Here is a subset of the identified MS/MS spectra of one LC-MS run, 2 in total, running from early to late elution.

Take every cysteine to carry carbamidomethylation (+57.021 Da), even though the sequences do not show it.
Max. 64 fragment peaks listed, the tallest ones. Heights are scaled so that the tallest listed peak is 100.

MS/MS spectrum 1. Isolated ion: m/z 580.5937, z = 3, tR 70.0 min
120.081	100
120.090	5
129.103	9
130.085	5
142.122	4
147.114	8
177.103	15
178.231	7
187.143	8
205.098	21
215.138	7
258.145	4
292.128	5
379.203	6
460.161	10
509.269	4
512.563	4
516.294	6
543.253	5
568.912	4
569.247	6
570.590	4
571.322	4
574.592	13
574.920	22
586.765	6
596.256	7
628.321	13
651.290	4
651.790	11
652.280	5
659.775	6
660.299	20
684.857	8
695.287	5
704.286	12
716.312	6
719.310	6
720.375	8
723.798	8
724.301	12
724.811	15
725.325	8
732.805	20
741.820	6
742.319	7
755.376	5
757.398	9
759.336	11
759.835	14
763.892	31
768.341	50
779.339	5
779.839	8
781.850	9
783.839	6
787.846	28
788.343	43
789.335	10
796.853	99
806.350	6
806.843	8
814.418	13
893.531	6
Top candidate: FGSEFSPELQASFQK with a calcium ion in place of two protons (+37.947 Da); the site is not settled
Certainty: fairly high
From protein: Hemoglobin fetal subunit beta (P02081)
Ion assignments:
imm. F: 120.081
y1-H2O: 129.103
y1-NH3: 130.085
y1: 147.114
a2: 177.103
b2: 205.098
y2-NH3: 258.145
b3: 292.128
y4: 509.269
y13+++: 512.563
y9++: 543.253
parent-H2O+++: 574.592
parent-NH3+++: 574.920
y10++: 586.765
y11-H2O++: 651.290
y11-NH3++: 651.790
y11++: 660.299
y12-NH3++: 716.312
y12++: 724.811
y13-H2O++: 759.336
y13-NH3++: 759.835
y13++: 768.341
y14-H2O++: 787.846
y14-NH3++: 788.343
y14++: 796.853

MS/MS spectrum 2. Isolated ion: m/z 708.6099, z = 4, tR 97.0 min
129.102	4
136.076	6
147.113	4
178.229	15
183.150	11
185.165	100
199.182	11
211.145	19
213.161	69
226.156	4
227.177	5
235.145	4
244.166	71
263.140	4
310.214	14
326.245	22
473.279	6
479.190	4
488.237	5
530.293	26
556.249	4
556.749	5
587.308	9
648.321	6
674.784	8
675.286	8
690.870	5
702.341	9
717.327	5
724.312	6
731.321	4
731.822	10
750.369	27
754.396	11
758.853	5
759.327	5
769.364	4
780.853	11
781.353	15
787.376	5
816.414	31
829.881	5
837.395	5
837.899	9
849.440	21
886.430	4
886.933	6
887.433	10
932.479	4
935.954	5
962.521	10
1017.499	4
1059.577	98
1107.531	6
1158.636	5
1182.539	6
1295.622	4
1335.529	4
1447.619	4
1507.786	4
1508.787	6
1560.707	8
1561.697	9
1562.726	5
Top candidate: IVLLDESFHPLNELVPLVYVEDPK, carrying an iron(III) ion in place of three protons (+52.911 Da) at an undetermined site
Certainty: fairly high
From protein: Alpha-2-macroglobulin (A2M, Q7SIH1)
Ion assignments:
y1-H2O: 129.102
imm. Y: 136.076
y1: 147.113
internal PL-CO: 183.150
a2: 185.165
internal LL-CO: 199.182
internal PL: 211.145
b2: 213.161
y2-H2O: 226.156
internal LL: 227.177
internal VY-CO: 235.145
y2: 244.166
internal VY: 263.140
internal LVP: 310.214
b3: 326.245
internal PLVY: 473.279
y4: 488.237
y9++: 530.293
y5: 587.308
y6: 750.369
b13++: 780.853
b13++ isotope: 781.353
b14++: 837.395
b14++ isotope: 837.899
y7: 849.440
b15++: 886.933
b15++ isotope: 887.433
y8: 962.521
y9: 1059.577
y10: 1158.636
b13: 1560.707
b13 isotope: 1561.697

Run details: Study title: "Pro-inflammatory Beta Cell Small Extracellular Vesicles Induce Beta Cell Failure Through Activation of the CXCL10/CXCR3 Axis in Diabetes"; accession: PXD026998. Sample from Mus musculus. The study examines how small extracellular vesicles released by pancreatic beta cells exposed to pro-inflammatory cytokines affect beta-cell function and islet inflammation. Proteomics compared small EVs from cytokine-treated and untreated MIN6 mouse beta cells. Protease used: trypsin. These are HCD spectra acquired on Orbitrap Fusion Lumos.